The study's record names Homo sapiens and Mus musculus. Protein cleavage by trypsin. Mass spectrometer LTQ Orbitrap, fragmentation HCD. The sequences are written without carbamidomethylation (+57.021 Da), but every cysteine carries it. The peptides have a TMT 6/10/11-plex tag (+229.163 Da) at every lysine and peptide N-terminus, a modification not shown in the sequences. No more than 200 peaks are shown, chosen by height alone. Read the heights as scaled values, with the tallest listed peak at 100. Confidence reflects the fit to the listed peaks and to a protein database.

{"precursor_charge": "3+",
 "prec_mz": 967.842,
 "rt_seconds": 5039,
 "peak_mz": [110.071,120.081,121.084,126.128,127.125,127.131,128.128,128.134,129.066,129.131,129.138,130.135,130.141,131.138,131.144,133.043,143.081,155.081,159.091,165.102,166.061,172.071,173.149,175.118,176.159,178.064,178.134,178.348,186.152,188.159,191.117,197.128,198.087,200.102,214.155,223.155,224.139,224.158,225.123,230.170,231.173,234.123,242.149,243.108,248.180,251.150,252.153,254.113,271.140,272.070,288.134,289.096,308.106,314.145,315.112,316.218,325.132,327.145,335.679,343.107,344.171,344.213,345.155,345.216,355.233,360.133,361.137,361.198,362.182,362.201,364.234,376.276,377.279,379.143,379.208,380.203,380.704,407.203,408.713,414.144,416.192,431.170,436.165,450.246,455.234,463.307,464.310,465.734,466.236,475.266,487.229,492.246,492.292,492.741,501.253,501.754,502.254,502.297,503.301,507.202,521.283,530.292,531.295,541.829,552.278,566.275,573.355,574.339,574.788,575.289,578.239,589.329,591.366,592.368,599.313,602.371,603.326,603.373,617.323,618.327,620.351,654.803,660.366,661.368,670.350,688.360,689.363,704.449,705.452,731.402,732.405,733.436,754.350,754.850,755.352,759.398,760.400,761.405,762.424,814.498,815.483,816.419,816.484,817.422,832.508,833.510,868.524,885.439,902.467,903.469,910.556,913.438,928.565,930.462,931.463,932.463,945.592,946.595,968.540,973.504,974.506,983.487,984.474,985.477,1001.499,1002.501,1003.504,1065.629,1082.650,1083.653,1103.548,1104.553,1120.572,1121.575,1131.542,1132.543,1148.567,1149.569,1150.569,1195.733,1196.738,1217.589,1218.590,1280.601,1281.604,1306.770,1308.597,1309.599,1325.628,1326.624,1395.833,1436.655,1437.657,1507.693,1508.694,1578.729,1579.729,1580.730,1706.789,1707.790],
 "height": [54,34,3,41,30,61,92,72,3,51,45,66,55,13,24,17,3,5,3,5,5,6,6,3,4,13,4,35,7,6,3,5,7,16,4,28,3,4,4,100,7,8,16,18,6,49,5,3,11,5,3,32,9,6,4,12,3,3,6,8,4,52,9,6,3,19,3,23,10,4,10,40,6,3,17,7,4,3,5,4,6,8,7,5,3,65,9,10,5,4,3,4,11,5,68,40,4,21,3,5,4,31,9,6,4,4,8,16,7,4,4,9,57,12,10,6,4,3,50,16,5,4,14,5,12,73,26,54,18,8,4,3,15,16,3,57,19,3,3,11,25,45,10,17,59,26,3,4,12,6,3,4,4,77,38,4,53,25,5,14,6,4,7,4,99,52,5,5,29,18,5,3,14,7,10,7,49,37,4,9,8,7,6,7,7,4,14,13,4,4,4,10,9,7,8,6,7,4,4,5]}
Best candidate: NWSAAGNAFCQAAQLHLQLQSK
Estimated probability: 99%
Mods: only the fixed ones
Elemental formula: C122[13C]8H203N35[15N]2O36S
Share of listed intensity explained: 84%
Bond coverage: 21 of 21
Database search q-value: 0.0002
Matched peaks: 110.07 = imm H, 120.08 = imm F, 121.08 = imm F isotope, 126.13 = tag reporter, 127.13 = tag reporter, 127.13 = tag reporter, 128.13 = tag reporter, 128.13 = tag reporter, 129.07 = internal AG, 129.13 = tag reporter, 129.14 = tag reporter, 130.14 = tag reporter, 130.14 = tag reporter, 131.14 = tag reporter, 131.14 = tag reporter, 133.04 = imm C(cam), 143.08 = internal AA, 159.09 = imm W, 172.07 = internal GN, 200.10 = internal QA, 214.16 = internal QL-CO, 223.16 = y2-H2O 2+, 230.17 = tag ion, 231.17 = tag ion isotope, 242.15 = internal QL, 243.11 = internal AGN, 251.15 = internal LH, 252.15 = internal LH isotope, 271.14 = internal QAA, 289.10 = internal CQ, 308.11 = internal FC, 314.15 = internal AAGN, 316.22 = a1, 327.15 = internal WSA-H2O, 344.21 = b1, 345.16 = internal WSA, 345.22 = b1 isotope, 355.23 = internal LQL, 360.13 = internal CQA, 361.14 = internal CQA isotope, 364.23 = internal LHL, 376.28 = y1, 377.28 = y1 isotope, 379.14 = internal AFC, 379.21 = internal QLH, 416.19 = internal WSAA, 431.17 = internal CQAA, 436.17 = internal FCQ, 450.25 = internal AQLH, 463.31 = y2, 464.31 = y2 isotope, 492.29 = internal QLHL, 502.30 = a2, 503.30 = a2 isotope, 507.20 = internal AFCQ, 530.29 = b2, 531.30 = b2 isotope, 541.83 = y7 2+, 573.36 = y3-H2O, 574.34 = y3-NH3, 589.33 = a3, 591.37 = y3, 592.37 = y3 isotope, 599.31 = b3-H2O, 617.32 = b3, 618.33 = b3 isotope, 660.37 = a4, 661.37 = a4 isotope, 670.35 = b4-H2O, 688.36 = b4, 689.36 = b4 isotope, 704.45 = y4, 705.45 = y4 isotope, 731.40 = a5, 732.41 = a5 isotope, 733.44 = y11 2+, 759.40 = b5, 760.40 = b5 isotope, 761.41 = b5 2nd isotope, 814.50 = y5-H2O, 815.48 = y5-NH3, 816.42 = b6, 816.48 = y5-NH3 isotope, 817.42 = b6 isotope, 832.51 = y5, 833.51 = y5 isotope, 902.47 = a7, 903.47 = a7 isotope, 913.44 = b7-NH3, 928.57 = y6-NH3, 930.46 = b7, 931.46 = b7 isotope, 932.46 = b7 2nd isotope, 945.59 = y6, 946.60 = y6 isotope, 973.50 = a8, 974.51 = a8 isotope, 983.49 = b8-H2O, 984.47 = b8-NH3, 985.48 = b8-NH3 isotope, 1001.50 = b8, 1002.50 = b8 isotope, 1003.50 = b8 2nd isotope, 1065.63 = y7-NH3, 1082.65 = y7, 1083.65 = y7 isotope, 1120.57 = a9, 1121.58 = a9 isotope, 1131.54 = b9-NH3, 1132.54 = b9-NH3 isotope, 1148.57 = b9, 1149.57 = b9 isotope, 1150.57 = b9 2nd isotope, 1195.73 = y8, 1196.74 = y8 isotope, 1280.60 = a10, 1281.60 = a10 isotope, 1306.77 = y9-NH3, 1308.60 = b10, 1309.60 = b10 isotope, 1436.66 = b11, 1437.66 = b11 isotope, 1507.69 = b12, 1508.69 = b12 isotope, 1578.73 = b13, 1579.73 = b13 isotope, 1580.73 = b13 2nd isotope, 1706.79 = b14, 1707.79 = b14 isotope